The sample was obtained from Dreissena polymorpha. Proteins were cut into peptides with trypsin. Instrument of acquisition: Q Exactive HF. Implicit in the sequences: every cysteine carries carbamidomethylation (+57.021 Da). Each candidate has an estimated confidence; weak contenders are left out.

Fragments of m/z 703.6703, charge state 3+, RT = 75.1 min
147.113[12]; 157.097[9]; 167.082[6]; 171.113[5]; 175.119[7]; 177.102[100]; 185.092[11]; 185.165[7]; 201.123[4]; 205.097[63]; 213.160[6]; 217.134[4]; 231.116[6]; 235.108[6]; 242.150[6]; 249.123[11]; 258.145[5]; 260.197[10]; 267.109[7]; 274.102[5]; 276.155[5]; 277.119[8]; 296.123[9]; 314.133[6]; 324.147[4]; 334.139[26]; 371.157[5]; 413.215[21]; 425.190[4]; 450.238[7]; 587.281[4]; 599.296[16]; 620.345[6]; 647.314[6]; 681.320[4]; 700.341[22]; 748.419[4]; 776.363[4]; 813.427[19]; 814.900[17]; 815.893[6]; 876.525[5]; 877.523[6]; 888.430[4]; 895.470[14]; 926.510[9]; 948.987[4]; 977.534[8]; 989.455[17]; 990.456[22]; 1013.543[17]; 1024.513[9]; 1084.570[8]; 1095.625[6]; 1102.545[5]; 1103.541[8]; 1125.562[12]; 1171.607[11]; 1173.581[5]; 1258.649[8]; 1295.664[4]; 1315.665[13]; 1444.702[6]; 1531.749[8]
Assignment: GFEFPSEGSSASLLTWHEK (0.99)
Chemical formula: C96H137N23O31
Share of listed intensity explained: 68%
Bond coverage: 17 of 18
Peak assignments: y1 (147.113); internal PS-CO (157.097); internal PS-H2O (167.082); a2 (177.102); internal PS (185.092); internal SL (201.123); b2 (205.097); internal FE-CO (249.123); y2-H2O (258.145); internal HE (267.109); internal SEG (274.102); y2 (276.155); internal FE (277.119); internal PSE-H2O (296.123); internal PSE (314.133); internal WH (324.147); b3 (334.139); internal PSEG (371.157); y3 (413.215); internal TWH (425.190); y4 (599.296); y5 (700.341); y6 (813.427); y15++ (814.900); y16++ (888.430); y7 (926.510); y8 (1013.543); y9 (1084.570); y10 (1171.607); y11 (1258.649); y12 (1315.665); y13 (1444.702); y14 (1531.749)